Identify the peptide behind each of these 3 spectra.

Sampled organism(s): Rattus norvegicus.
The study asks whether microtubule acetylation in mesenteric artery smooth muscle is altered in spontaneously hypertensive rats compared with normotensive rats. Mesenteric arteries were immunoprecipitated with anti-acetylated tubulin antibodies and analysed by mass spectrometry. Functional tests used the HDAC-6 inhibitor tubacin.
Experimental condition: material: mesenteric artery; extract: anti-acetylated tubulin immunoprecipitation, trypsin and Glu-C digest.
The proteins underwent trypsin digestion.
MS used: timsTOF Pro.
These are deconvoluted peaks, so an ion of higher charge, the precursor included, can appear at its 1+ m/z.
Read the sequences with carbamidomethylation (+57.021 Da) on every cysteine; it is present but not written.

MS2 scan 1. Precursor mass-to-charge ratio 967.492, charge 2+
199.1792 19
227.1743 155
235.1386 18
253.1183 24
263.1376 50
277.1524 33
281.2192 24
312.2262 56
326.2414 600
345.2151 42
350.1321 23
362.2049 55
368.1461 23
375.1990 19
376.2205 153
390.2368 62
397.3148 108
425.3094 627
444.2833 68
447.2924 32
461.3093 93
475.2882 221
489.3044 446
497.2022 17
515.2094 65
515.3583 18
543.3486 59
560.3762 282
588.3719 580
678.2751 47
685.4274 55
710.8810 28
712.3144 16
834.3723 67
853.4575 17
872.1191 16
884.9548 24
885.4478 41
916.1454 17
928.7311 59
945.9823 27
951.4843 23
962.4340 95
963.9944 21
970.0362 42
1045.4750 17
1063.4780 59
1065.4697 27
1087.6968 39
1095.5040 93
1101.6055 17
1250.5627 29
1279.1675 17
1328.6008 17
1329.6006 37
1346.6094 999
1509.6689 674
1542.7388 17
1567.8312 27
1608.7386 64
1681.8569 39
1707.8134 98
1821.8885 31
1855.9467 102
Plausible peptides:
1) LLVVYPWTQRYFDSF: 99%
Identified fragments:
1346.6094,y10
1509.6689,y11
425.3094,b4
326.2414,b3
588.3719,b5
560.3762,a5
475.2882,int LVVY
227.1743,b2
397.3148,a4
1707.8134,y13
962.4340,y7
834.3723,y6
515.2094,y4
1608.7386,y12
1063.4780,y8
312.2262,int LVV
685.4274,b6
362.2049,int VVY
263.1376,int VY
678.2751,y5
885.4478,b14++ isotope
1681.8569,b13
1329.6006,y10-NH3
253.1183,y2
884.9548,b14++
368.1461,y3
350.1321,y3-H2O
199.1792,a2
235.1386,int VY-CO
1045.4750,y8-H2O
1328.6008,y10-H2O
497.2022,y4-H2O

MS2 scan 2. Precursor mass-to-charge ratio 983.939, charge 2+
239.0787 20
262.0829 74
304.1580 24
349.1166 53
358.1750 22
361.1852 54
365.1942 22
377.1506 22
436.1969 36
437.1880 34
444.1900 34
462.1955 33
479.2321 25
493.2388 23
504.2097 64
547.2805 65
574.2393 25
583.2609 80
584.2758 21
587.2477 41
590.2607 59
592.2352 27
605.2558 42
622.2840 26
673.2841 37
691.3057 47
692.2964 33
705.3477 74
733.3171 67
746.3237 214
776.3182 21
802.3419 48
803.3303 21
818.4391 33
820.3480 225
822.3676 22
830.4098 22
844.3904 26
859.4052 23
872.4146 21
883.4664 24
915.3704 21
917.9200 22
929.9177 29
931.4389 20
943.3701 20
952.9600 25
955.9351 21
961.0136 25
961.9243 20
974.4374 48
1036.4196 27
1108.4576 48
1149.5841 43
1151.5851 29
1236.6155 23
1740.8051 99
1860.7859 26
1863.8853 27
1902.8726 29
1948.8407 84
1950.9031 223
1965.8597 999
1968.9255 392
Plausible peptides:
1) M[Oxidation]NSLQTEDTAIYFCTR with an M+1 precursor: 99%
Identified fragments:
1965.8597,prec
820.3480,b7
746.3237,y5
583.2609,y4
262.0829,b2
590.2607,b5
349.1166,b3
974.4374,prec-H2O++
802.3419,b7-H2O
691.3057,b6
673.2841,b6-H2O
436.1969,y3
444.1900,b4-H2O
462.1955,b4
1036.4196,b9
844.3904,y14-NH3++
859.4052,y6
803.3303,b7-NH3

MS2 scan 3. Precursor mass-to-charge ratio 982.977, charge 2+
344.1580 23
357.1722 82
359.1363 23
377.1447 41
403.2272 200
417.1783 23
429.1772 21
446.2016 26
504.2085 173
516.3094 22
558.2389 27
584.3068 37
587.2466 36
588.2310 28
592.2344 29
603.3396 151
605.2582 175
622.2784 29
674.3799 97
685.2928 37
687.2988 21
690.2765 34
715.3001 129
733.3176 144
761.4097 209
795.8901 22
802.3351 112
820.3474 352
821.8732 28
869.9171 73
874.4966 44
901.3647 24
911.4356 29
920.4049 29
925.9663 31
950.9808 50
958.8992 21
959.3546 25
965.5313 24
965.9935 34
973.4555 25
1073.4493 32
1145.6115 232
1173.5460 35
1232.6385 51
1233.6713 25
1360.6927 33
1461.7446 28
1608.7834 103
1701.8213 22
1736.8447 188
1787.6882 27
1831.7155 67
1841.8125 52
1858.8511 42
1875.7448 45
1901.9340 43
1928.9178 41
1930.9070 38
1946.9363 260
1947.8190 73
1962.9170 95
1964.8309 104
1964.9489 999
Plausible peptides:
1) DIQM[Oxidation]TQSPASLSASLGETI: 90%
Identified fragments:
1964.9489,prec
820.3474,b7
1145.6115,y12
1736.8447,y17
605.2582,b5
504.2085,b4
733.3176,b6
715.3001,b6-H2O
802.3351,b7-H2O
1608.7834,y16
357.1722,b3
1232.6385,y13
950.9808,prec-CH4SO++
377.1447,int QM[Oxidation]T
587.2466,b5-H2O
1360.6927,y14
588.2310,b5-NH3
1461.7446,y15
359.1363,int QM[Oxidation]T-H2O